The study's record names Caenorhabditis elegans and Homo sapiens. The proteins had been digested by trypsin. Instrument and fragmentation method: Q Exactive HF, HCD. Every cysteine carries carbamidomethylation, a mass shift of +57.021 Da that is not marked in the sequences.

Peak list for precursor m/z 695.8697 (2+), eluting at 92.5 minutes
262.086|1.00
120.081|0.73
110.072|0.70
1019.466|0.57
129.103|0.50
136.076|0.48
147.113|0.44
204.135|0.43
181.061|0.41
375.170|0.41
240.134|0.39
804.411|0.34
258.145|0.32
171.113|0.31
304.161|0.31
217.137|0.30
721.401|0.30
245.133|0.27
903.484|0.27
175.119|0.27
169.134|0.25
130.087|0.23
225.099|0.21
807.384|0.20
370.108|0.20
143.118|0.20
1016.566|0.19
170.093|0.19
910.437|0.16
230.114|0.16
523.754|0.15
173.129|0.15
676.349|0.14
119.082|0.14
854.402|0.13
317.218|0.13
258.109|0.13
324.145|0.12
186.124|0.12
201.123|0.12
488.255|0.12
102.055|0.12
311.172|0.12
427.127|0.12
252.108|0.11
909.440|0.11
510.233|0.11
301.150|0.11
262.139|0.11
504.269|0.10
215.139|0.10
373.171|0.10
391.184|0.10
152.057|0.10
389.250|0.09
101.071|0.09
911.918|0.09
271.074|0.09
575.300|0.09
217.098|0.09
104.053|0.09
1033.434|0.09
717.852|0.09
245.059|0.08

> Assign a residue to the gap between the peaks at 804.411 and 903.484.
The distance between the peaks is 99.073, which fits the residue mass of valine (V), 99.068.

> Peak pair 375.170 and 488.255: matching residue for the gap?
Peak-to-peak difference 113.085; matches leucine or isoleucine (L/I), residue mass 113.084.

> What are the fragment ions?
147.113 [y(1) +K]; 262.139 [y(2) +D]; 391.184 [y(3) +E]; 504.269 [y(4) +I]; 575.300 [y(5) +A]; 676.349 [y(6) +T]; 804.411 [y(8) +GA]; 903.484 [y(9) +V]; 1016.566 [y(10) +L]; 262.086 [b(2) +NM(ox)]; 375.170 [b(3) +I]; 488.255 [b(4) +L]; 129.103 [y(1)-18]; 130.087 [y(1)-17]; 373.171 [y(3)-18]; 245.059 [b(2)-17]; 311.172 [b(3)-64]; 230.114 [int(GAT)]; 301.150 [int(GATA)]; 102.055 [imm. E]; 104.053 [imm. M]

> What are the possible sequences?
NM(ox)ILVGATAIEDK
Confidence: high, 99%
Runners-up: none